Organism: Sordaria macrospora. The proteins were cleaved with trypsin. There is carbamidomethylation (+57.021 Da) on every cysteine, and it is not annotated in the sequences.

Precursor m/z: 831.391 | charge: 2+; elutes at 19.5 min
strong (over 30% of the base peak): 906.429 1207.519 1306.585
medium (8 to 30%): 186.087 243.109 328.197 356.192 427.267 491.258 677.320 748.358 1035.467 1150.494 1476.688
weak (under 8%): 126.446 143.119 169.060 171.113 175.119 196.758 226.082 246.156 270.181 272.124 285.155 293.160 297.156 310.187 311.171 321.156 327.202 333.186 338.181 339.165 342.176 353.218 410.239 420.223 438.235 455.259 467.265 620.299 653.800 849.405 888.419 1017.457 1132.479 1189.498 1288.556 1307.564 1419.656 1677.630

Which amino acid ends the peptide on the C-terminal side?
R (arginine).

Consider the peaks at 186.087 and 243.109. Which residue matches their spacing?
The gap is 57.022, which matches glycine (G), residue mass 57.021.

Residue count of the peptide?
It contains 18 residues.

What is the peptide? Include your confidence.
1) GQGIVGDEGTAGEGTSAR | 0.99

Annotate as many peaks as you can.
internal GI-CO 143.119
b2-NH3 169.060
internal GI 171.113
y1 175.119
b2 186.087
b3-NH3 226.082
b3 243.109
y2 246.156
internal GIV 270.181
internal VGD 272.124
internal GIVG 327.202
a4 328.197
y3 333.186
b4-H2O 338.181
b4-NH3 339.165
b4 356.192
a5 427.267
b5-NH3 438.235
b5 455.259
y5 491.258
y6 620.299
y14^2 653.800
y7 677.320
y8 748.358
y9 849.405
y10-H2O 888.419
y10 906.429
y11-H2O 1017.457
y11 1035.467
y12-H2O 1132.479
y12 1150.494
y13-H2O 1189.498
y13 1207.519
y14 1306.585
y15 1419.656
y16 1476.688